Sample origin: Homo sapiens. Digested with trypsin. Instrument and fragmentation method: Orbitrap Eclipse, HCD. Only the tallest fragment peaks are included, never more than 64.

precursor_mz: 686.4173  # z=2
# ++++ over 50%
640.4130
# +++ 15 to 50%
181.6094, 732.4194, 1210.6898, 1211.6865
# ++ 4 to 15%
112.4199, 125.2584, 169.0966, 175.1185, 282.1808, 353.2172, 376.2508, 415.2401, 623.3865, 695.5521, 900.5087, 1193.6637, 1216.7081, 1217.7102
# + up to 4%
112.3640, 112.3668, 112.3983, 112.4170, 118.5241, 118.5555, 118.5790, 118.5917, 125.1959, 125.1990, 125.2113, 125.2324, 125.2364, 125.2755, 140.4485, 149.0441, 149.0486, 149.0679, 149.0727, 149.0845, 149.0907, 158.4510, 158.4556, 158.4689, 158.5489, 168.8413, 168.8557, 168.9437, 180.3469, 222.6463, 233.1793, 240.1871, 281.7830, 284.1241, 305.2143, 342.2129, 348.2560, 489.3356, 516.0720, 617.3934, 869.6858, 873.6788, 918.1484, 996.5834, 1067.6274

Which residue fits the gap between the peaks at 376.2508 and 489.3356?
The residue matching the gap of 113.0848 is leucine or isoleucine (L/I), residue mass 113.0841.

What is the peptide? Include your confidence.
1) [TMTpro]-ALQDPALALR | very strong

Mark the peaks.
y6 = 640.4130, b4 = 732.4194, b6 = 900.5087, b1 = 376.2508, y1 = 175.1185, int(PA) = 169.0966, int(PALA) = 353.2172, int(PAL) = 282.1808, y6-NH3 = 623.3865, y3-NH3 = 342.2129, a1 = 348.2560, intact tag = 305.2143, b2 = 489.3356, b3 = 617.3934, y9 = 996.5834, int(DPA) = 284.1241

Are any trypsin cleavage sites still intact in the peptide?
No.

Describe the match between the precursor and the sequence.
Error -0.4 ppm vs. calculated m/z 686.4176.

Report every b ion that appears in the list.
b1, b2, b3, b4 and b6.